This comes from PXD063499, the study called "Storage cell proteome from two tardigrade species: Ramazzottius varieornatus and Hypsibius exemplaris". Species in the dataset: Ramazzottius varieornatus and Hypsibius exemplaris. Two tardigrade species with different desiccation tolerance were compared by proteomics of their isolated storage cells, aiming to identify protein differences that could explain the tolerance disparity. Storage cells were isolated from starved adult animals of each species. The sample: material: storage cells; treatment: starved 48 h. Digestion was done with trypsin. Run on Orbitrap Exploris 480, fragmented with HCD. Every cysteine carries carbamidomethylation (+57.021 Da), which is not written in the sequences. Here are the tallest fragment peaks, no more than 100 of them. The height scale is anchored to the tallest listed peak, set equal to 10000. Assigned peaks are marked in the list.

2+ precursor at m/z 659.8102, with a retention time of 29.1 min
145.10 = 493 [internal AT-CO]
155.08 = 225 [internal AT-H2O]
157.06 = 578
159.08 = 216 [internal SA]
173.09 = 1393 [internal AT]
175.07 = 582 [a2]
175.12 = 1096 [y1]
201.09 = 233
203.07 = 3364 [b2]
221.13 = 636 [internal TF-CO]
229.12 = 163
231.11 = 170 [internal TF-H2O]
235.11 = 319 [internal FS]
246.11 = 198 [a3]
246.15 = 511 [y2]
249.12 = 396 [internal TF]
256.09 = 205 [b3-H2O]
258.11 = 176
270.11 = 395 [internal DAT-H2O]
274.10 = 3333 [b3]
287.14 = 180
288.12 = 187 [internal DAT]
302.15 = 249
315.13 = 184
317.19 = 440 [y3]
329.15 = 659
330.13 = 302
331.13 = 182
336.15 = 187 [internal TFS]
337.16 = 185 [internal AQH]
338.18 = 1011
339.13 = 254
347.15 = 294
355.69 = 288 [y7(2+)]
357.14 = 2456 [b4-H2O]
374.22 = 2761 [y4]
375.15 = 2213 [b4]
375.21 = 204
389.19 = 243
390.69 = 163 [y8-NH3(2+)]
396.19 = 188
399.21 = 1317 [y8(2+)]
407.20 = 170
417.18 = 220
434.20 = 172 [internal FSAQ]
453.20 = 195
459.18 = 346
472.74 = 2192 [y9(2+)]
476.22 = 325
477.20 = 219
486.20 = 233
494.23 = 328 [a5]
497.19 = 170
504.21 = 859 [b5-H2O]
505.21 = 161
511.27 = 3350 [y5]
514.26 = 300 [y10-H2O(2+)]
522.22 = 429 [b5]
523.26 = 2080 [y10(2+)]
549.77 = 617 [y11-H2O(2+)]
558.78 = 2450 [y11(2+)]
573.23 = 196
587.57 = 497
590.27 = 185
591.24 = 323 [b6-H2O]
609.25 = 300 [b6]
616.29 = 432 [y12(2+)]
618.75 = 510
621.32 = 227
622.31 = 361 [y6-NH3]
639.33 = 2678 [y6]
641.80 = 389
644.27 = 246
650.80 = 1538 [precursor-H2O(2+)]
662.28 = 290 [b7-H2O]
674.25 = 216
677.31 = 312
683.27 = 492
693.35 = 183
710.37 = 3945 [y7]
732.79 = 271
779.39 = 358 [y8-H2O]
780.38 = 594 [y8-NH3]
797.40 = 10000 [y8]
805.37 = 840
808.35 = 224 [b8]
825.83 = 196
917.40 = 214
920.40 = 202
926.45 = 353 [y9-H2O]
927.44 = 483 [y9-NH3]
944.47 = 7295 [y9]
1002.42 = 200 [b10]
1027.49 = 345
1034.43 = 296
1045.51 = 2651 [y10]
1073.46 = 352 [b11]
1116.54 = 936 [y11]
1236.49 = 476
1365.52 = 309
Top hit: SDATFSAQHGAAR
Reliability: 99%
Other possibilities: none
PTMs: none
Intensity explained: 84%
Cleavages seen: 12 of 12
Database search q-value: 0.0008
From protein: LEA8 (RvY_08658-1, A0A1D1V6M5)
Species: Ramazzottius varieornatus
Cleavage: one end was not made by the enzyme
Order taken from the database: none